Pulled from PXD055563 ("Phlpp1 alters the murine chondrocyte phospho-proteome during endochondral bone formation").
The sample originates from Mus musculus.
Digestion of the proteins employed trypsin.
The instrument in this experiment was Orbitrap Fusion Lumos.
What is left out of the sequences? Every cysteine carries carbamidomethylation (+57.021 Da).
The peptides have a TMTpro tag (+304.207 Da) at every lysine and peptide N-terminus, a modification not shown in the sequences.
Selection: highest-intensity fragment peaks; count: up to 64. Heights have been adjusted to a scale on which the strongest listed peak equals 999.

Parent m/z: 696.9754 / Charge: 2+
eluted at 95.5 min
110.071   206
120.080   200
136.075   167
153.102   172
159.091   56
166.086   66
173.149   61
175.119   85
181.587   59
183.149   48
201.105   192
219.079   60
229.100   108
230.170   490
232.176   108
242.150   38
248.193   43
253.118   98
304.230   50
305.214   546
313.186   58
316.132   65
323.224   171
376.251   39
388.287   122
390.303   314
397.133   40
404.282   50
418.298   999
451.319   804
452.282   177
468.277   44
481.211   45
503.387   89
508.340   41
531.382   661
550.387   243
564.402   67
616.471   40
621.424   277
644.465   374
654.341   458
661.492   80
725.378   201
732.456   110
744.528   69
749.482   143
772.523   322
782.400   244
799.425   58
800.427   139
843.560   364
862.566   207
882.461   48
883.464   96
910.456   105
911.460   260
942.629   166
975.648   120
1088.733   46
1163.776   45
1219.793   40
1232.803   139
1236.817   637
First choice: LILQAVK
Confidence: 65%
Alternatives: IILQAVK, probability 25%
The sequence fits with Ile and with Leu.
Neutral mass: 1391.936 Da
What each peak is under the best match: 242.150 = int. LQ | 305.214 = tag ion | 313.186 = int. LQA | 390.303 = a1 | 418.298 = b1 | 451.319 = y1 | 503.387 = a2 | 531.382 = b2 | 550.387 = y2 | 616.471 = a3 | 621.424 = y3 | 644.465 = b3 | 732.456 = y4-17 | 744.528 = a4 | 749.482 = y4 | 772.523 = b4 | 843.560 = b5 | 862.566 = y5 | 942.629 = b6 | 975.648 = y6